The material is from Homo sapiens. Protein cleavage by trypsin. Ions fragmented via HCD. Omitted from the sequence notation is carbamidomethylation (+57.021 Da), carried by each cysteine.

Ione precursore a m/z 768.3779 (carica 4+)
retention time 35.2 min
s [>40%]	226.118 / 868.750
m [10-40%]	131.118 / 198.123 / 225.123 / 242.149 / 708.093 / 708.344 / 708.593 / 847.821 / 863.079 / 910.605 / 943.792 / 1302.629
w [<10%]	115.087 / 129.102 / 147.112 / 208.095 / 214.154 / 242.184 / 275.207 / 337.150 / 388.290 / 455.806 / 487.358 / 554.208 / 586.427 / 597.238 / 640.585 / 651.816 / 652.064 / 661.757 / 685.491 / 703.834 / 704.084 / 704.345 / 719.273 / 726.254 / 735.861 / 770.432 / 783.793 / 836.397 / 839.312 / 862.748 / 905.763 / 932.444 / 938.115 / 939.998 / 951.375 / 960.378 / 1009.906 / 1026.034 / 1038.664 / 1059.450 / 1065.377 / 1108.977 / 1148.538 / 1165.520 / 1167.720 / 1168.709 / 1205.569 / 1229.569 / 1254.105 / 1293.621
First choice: IQPQPPDEDGDHSDKEDEQPQVVVLKK (confidence 0.99)
Theoretical neutral mass: 3069.4891 Da; Matched intensity: 72%; Cleavages seen: 14 of 26; Protein: Uncharacterized protein KIAA1143 (KIAA1143, Q96AT1); Position in protein: 38-64; Precursor neutral mass: 3069.482 Da; Stretches of unproven order: I1-Q2, P3-Q4, D7-D11, H12-D14, K15-E18, P20-Q21
Fragment assignments: {"129.102": "y1-H2O", "147.112": "y1", "198.123": "internal QP-CO", "214.154": "a2", "225.123": "b2-NH3", "226.118": "internal QP", "242.149": "b2", "242.184": "internal LK", "275.207": "y2", "388.290": "y3", "455.806": "y8^2", "487.358": "y4", "554.208": "internal PPDED", "586.427": "y5", "685.491": "y6", "708.093": "y25^4", "708.344": "y25^4 M+1", "708.593": "y25^4 M+2", "770.432": "y13^2", "836.397": "y22^3", "868.750": "y23^3", "910.605": "y8", "939.998": "y16^2", "943.792": "y25^3", "1038.664": "y9", "1205.569": "y21^2", "1254.105": "y22^2", "1293.621": "y23-H2O^2", "1302.629": "y23^2"}